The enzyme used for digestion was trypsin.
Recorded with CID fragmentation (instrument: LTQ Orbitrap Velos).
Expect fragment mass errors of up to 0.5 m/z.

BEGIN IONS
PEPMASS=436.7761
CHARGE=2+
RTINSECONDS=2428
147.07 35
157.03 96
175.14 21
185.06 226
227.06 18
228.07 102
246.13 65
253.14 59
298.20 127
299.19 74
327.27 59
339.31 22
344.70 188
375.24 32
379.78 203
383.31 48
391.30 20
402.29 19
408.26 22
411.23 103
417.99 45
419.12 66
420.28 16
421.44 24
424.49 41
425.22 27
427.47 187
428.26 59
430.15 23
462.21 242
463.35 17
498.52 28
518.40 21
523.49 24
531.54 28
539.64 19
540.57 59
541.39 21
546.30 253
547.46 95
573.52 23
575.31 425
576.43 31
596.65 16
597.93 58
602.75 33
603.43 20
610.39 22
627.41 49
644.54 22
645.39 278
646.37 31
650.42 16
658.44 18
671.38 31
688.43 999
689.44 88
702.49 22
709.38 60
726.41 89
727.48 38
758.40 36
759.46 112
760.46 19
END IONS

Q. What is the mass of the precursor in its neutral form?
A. M = (m/z − 1.00728) × 2 = 871.538 Da.

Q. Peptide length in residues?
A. 8 amino acid residues.

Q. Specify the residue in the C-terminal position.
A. Lysine, K.

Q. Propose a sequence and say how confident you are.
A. {"LAILSEVK": 0.99}

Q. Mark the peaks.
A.
147.07 → y1
157.03 → a2
185.06 → b2
228.07 → y2-H2O
246.13 → y2
298.20 → b3
344.70 → y6++
375.24 → y3
383.31 → a4
411.23 → b4
462.21 → y4
463.35 → y4 M+1
575.31 → y5
576.43 → y5 M+1
627.41 → b6
671.38 → y6-NH3
688.43 → y6
689.44 → y6 M+1
726.41 → b7
727.48 → b7 M+1
759.46 → y7
760.46 → y7 M+1

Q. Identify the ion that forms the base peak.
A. m/z 688.43 is y6: the last 6 residues (ILSEVK), charge 1+.